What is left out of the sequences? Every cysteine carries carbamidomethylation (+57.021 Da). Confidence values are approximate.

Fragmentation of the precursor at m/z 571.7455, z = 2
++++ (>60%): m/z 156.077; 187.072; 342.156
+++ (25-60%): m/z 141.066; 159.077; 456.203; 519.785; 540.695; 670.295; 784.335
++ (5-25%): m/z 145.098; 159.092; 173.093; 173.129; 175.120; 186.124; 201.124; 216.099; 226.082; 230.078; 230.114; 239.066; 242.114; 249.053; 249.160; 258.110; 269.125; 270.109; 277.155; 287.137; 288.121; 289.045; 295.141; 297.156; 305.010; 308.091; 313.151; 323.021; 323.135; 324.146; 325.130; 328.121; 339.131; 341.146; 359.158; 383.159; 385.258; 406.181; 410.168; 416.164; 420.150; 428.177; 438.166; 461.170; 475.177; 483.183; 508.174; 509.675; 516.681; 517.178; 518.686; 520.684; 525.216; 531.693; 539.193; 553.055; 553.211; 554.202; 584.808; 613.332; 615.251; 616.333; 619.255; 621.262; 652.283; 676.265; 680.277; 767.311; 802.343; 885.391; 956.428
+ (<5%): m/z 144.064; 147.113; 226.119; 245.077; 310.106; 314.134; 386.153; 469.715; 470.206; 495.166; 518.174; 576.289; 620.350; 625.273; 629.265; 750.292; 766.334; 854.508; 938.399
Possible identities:
* ADATNVN[Deamidated]NWH	0.70
* ADATNVNN[Deamidated]WH	0.30
Taxon: Homo sapiens
Fragment matches (best match):
145.098 int(AT-CO)
156.077 y1
159.077 a2
159.092 immonium W
173.093 int(AT)
187.072 b2
216.099 int(TN)
230.078 int(N[Deamidated]N)
230.114 a3
258.110 b3
269.125 int(ATN-H2O)
270.109 int(DAT-H2O)
287.137 int(ATN)
288.121 int(DAT)
324.146 y2-H2O
341.146 b4-H2O
342.156 y2
359.158 b4
456.203 y3
469.715 y8-H2O^2
470.206 y8-NH3^2
554.202 y4-NH3
670.295 y5
767.311 y6-NH3
784.335 y6
885.391 y7
956.428 y8

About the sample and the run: The analysed material came from Homo sapiens. Conditions of this sample: material: cells; genotype: transient expression of FLAG-hAha1 Y223E and Y223F mutants; extract: anti-FLAG immunoprecipitate; mixed pull-downs: Aha1 Y223E vs Aha1 Y223F. Fragmentation mode: HCD.